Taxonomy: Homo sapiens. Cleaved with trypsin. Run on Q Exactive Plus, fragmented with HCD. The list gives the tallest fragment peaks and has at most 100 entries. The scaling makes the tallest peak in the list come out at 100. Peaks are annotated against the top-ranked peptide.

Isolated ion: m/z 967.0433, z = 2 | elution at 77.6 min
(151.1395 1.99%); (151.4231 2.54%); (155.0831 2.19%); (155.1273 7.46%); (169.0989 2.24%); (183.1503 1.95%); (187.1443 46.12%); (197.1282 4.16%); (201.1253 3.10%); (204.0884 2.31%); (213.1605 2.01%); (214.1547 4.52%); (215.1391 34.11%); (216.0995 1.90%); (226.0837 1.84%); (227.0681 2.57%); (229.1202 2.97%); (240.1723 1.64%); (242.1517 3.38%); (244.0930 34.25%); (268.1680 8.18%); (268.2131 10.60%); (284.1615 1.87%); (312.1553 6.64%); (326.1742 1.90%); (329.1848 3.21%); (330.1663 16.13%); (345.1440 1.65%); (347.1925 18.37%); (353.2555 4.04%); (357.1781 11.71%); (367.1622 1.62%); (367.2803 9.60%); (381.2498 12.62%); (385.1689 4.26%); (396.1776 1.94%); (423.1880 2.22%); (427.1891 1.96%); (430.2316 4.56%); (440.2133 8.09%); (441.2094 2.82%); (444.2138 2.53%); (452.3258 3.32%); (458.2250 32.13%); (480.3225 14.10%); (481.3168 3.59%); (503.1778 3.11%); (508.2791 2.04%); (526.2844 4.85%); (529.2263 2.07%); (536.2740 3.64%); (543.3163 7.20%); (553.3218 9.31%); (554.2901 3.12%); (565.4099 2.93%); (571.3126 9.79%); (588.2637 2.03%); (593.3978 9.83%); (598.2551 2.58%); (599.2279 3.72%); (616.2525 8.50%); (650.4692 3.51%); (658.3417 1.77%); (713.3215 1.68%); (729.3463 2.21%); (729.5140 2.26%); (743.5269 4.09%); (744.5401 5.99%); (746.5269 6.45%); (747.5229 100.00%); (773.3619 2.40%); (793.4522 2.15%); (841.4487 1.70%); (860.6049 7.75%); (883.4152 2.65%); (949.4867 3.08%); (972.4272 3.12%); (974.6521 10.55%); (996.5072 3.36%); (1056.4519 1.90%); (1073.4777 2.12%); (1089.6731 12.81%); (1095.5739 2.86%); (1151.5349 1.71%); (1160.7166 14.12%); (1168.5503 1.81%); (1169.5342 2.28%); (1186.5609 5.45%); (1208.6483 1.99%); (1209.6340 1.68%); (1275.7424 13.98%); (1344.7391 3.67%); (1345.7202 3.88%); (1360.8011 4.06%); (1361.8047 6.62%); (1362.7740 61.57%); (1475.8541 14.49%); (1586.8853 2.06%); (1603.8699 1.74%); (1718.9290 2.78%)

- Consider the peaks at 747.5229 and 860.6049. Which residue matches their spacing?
  The gap amounts to 113.0820; the matching residue is leucine or isoleucine (L/I) at residue mass 113.0841.

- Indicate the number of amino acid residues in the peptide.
  18 residues long.

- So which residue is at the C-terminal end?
  K = lysine.

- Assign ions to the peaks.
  [(155.1273, "y1+ +K(+8.01)"), (268.2131, "y2+ +L"), (367.2803, "y3+ +V"), (650.4692, "y6+ +GLL"), (747.5229, "y7+ +P"), (860.6049, "y8+ +I"), (974.6521, "y9+ +N"), (1089.6731, "y10+ +D"), (1160.7166, "y11+ +A"), (1275.7424, "y12+ +D"), (1362.7740, "y13+ +S"), (1475.8541, "y14+ +I"), (1718.9290, "y16+ +DQ"), (215.1391, "b2+ +TL"), (330.1663, "b3+ +D"), (458.2250, "b4+ +Q"), (571.3126, "b5+ +I"), (658.3417, "b6+ +S"), (773.3619, "b7+ +D"), (1073.4777, "b10+ +ADN"), (1186.5609, "b11+ +I"), (1586.8853, "y15-NH3+"), (793.4522, "y15-H2O++"), (197.1282, "b2-H2O+"), (312.1553, "b3-H2O+"), (440.2133, "b4-H2O+"), (1056.4519, "b10-NH3+"), (1168.5503, "b11-H2O+"), (1169.5342, "b11-NH3+"), (187.1443, "a2+"), (430.2316, "a4+"), (543.3163, "a5+"), (155.0831, "internal PG"), (201.1253, "internal IS"), (213.1605, "internal LV"), (214.1547, "internal QI-CO"), (216.0995, "internal DQ-CO"), (229.1202, "internal LD"), (242.1517, "internal QI"), (244.0930, "internal DQ"), (268.1680, "internal IPG"), (329.1848, "internal QIS"), (357.1781, "internal LDQ"), (381.2498, "internal IPGL"), (480.3225, "internal PGLLV")]

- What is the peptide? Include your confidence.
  {"TLDQISDADNIPGLLVLK(+8.01)": 0.99}

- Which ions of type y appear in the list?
  y1, y2, y3, y6, y7, y8, y9, y10, y11, y12, y13, y14 and y16.

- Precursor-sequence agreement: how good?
  The error is +3.2 ppm, given a calculated m/z of 967.0402.

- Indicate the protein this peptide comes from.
  Superkiller complex protein 3 (SKIC3, Q6PGP7), residues 375 to 392.